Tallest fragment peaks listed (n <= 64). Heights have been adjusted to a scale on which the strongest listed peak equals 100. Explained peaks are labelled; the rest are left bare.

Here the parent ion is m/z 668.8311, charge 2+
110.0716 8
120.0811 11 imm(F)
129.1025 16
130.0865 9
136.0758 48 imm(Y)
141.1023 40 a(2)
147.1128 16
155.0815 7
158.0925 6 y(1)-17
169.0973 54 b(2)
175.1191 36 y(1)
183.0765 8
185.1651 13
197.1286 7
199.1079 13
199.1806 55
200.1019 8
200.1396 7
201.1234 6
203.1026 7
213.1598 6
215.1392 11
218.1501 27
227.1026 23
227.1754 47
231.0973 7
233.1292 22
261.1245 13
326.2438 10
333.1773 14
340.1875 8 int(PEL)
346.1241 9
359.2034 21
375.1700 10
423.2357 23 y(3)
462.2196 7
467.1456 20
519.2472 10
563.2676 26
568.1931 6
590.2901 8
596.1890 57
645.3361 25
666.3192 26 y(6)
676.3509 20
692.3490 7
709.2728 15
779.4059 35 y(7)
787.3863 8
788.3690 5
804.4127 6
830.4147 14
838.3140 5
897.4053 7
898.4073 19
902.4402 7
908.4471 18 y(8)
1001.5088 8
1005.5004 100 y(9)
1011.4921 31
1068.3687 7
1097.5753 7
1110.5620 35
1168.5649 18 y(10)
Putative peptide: APYPELGADTFR
How sure: 0.99
Other possibilities: n/a
Modifications: none | Share of listed intensity explained: 36% | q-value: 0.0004 | Neutral mass: 1335.648 Da

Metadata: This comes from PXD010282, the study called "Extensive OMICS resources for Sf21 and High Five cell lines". The study covers Spodoptera frugiperda and Trichoplusia ni. The sample: strain: Sf21; material: cells; extract: tryptic peptides, high pH reversed-phase prefractionated; method: MaxQuant Andromeda peak list, HCD FTMS. Peptides were produced with trypsin as the protease. Peaks come from MaxQuant's processed lists, in which most multiply charged fragments are given as 1+.